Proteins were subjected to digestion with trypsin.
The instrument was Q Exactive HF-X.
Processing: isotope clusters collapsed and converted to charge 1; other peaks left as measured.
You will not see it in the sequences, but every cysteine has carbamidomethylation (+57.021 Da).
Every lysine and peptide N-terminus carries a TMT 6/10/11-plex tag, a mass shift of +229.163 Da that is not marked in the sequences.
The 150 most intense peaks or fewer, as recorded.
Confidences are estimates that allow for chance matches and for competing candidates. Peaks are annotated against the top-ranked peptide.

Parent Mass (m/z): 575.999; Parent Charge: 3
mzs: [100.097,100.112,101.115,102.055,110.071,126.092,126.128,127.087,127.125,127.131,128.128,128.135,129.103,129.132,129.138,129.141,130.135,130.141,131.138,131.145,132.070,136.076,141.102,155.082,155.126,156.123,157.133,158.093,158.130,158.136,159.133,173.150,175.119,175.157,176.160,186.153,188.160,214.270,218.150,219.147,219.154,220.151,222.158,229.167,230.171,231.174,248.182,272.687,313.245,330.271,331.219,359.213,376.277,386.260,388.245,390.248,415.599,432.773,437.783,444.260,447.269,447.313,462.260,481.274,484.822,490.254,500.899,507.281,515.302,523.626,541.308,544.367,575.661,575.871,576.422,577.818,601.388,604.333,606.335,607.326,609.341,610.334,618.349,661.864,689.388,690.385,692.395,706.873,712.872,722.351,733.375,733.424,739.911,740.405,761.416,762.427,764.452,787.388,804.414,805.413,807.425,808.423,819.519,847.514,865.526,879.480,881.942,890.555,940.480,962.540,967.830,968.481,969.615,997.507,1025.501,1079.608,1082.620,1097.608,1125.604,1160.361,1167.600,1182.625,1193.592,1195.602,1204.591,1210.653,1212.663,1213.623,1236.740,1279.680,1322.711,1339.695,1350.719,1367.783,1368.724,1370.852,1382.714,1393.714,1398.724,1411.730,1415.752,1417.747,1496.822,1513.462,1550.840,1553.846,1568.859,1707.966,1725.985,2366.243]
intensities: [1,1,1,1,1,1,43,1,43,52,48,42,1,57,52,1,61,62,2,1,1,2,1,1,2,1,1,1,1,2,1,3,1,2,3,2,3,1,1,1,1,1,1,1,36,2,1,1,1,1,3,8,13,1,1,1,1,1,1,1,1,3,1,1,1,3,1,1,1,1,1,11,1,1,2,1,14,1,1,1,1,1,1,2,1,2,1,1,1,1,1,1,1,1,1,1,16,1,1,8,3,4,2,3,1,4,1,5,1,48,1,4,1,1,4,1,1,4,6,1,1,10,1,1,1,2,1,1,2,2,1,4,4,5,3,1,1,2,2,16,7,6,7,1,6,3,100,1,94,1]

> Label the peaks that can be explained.
- y1 +K, 376.277
- y2 +A, 447.313
- y3 +P, 544.367
- y3^2+, 272.687
- y4 +G, 601.388
- y5 +Y, 764.452
- y6 +D, 879.480
- y7 +K, 1236.740
- y8 +M, 1367.783
- b1 +E, 359.213
- b2 +M, 490.254
- b3 +K, 847.514
- b4 +D, 962.540
- b5 +Y, 1125.604
- b6 +G, 1182.625
- b7 +P, 1279.680
- b8 +A, 1350.719
- a1, 331.219
- a2, 462.260
- a3, 819.519
- a5, 1097.608
- parent, 1725.985
- MKD internal, 604.333
- Imm-E, 102.055
- Imm-Y, 136.076
- tag ion, 230.171
- reporter ion, 126.128
- reporter ion, 127.125
- reporter ion, 127.131
- reporter ion, 128.128
- reporter ion, 128.135
- reporter ion, 129.132
- reporter ion, 129.138
- reporter ion, 129.141
- reporter ion, 130.135
- reporter ion, 130.141
- reporter ion, 131.138
- reporter ion, 131.145
- tag ion isotope, 231.174

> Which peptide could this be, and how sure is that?
EMKDYGPAK
Match confidence: high, 99%